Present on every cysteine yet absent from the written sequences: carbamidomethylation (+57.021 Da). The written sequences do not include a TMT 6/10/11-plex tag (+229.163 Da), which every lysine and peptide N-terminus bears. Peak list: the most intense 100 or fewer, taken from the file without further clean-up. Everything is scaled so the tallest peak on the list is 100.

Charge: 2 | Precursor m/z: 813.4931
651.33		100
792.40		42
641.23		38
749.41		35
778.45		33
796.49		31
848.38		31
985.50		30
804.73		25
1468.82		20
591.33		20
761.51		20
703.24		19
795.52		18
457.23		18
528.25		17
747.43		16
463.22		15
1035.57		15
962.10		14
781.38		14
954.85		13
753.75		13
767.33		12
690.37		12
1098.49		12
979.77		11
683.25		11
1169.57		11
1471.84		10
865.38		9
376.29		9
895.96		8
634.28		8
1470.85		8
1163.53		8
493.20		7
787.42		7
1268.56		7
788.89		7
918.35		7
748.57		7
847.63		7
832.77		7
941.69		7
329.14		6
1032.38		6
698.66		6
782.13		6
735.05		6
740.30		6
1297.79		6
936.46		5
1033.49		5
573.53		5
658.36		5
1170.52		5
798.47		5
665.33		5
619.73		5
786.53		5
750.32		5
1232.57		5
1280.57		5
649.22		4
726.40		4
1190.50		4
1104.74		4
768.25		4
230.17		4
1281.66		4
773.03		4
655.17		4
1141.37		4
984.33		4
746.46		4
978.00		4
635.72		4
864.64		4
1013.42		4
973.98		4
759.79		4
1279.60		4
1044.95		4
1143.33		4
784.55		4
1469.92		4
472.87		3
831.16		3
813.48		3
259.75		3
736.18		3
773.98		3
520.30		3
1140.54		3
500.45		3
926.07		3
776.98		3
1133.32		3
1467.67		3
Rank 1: VQALHSAVQSK 99%
Formula: C66[13C]8H126N18[15N]2O20 | Theoretical neutral mass: 1624.9666 Da | Matched intensity: 35% | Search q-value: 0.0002 | Protein match: Calpain-7 (CAPN7, Q9Y6W3) | Residues: 64-74 | Protein's organism: Homo sapiens | Observed mass: 1624.972 Da | Order taken from the database: none
Annotated peaks: 641.23 is b4 | 778.45 is b5 | 848.38 is y6 | 985.50 is y7 | 804.73 is prec-H2O(2+) | 591.33 is y3 | 761.51 is y5 | 457.23 is b2 | 528.25 is b3 | 463.22 is y2 | 1035.57 is b8 | 690.37 is y4 | 1098.49 is y8 | 1169.57 is y9 | 865.38 is b6 | 376.29 is y1 | 1163.53 is b9 | 493.20 is y7(2+) | 329.14 is b1 | 1297.79 is y10 | 936.46 is b7 | 1170.52 is y9 M+1 | 1232.57 is b10-H2O | 1279.60 is y10-H2O

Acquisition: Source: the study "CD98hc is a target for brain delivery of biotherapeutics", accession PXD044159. Sample: Homo sapiens. enzyme=trypsin. Instrument used: Orbitrap Fusion. Fragmentation used: CID. Fragment masses are of low resolution, good to about 0.5 m/z.